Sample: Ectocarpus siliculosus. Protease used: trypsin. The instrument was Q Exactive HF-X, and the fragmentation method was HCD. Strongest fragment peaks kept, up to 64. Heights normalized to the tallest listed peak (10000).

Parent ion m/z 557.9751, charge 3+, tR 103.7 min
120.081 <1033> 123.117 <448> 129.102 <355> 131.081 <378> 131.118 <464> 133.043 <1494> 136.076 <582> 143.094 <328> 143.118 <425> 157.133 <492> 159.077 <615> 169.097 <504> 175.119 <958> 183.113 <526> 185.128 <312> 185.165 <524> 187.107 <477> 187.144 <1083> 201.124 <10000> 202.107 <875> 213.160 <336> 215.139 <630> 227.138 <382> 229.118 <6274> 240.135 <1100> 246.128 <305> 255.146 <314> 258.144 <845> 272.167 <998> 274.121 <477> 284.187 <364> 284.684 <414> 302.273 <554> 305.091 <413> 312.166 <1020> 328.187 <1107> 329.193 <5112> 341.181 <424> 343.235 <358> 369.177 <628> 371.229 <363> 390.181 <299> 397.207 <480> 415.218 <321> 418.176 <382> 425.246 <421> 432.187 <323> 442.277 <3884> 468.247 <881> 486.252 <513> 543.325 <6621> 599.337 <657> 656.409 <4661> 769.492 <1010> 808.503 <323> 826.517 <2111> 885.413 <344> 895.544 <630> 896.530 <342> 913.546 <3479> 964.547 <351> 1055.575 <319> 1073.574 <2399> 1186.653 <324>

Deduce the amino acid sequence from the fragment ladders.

Given a precursor m/z of 557.9751 and a charge of 3+, the neutral mass equals 1670.903 Da.

y ladder as read from the C-terminus, with water plus a proton (19.018) as the base:
y1 175.119: +156.101 = R
y3 329.193: +154.074 = a gap, perhaps G + P
y4 442.277: +113.084 = L/I
y5 543.325: +101.048 = T
y6 656.409: +113.084 = L/I
y7 769.492: +113.083 = L/I
y8 826.517: +57.025 = G
y9 913.546: +87.029 = S
y10 1073.574: +160.028 = C(+57.02)
y11 1186.653: +113.079 = L/I
Gap from the last y ion to MH+: 485.26 = an unresolved gap

The b series is read from the N-terminus and starts from a proton (1.007):
b2 229.118: +228.111 = a gap, perhaps D + L/I, or E + V, or M + P
b3 328.187: +99.069 = V
b4 415.218: +87.031 = S
b5 486.252: +71.034 = A
b6 599.337: +113.085 = L/I

From these steps alone: [gap 228.111]VSALC[Carbamidomethyl]SGLLTL[gap 154.074]R. Leu and Ile weigh the same, so both are written L.

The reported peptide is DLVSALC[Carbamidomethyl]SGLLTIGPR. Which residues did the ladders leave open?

- DL: calculated 228.111, observed 228.111
- GP: calculated 154.074, observed 154.074
The peptide's calculated mass is 1670.903 Da.

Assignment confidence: near certain, 99%
Peak labels: 201.124 -> a2; 543.325 -> y5; 229.118 -> b2; 329.193 -> y3; 656.409 -> y6; 442.277 -> y4; 913.546 -> y9; 1073.574 -> y10; 826.517 -> y8; 133.043 -> imm C(cam); 328.187 -> b3; 240.135 -> VSA-18 internal; 187.144 -> LT-28 internal; 312.166 -> y3-17; 769.492 -> y7; 175.119 -> y1; 468.247 -> b5-18; 258.144 -> VSA internal; 599.337 -> b6; 215.139 -> LT internal; 159.077 -> SA internal; 185.165 -> LV-28 internal; 486.252 -> b5; 169.097 -> VS-18 internal; 157.133 -> AL-28 internal; 397.207 -> b4-18; 187.107 -> VS internal; 274.121 -> LC[Carbamidomethyl] internal; 425.246 -> y4-17; 305.091 -> C[Carbamidomethyl]SG internal; 418.176 -> LC[Carbamidomethyl]SG internal; 131.081 -> SA-28 internal; 371.229 -> LVSA internal; 885.413 -> b9-18; 213.160 -> LV internal; 1186.653 -> y11; 432.187 -> SALC[Carbamidomethyl] internal; 808.503 -> y8-18; 415.218 -> b4; 1055.575 -> y10-18; 255.146 -> y2-17; 185.128 -> AL internal; 246.128 -> LC[Carbamidomethyl]-28 internal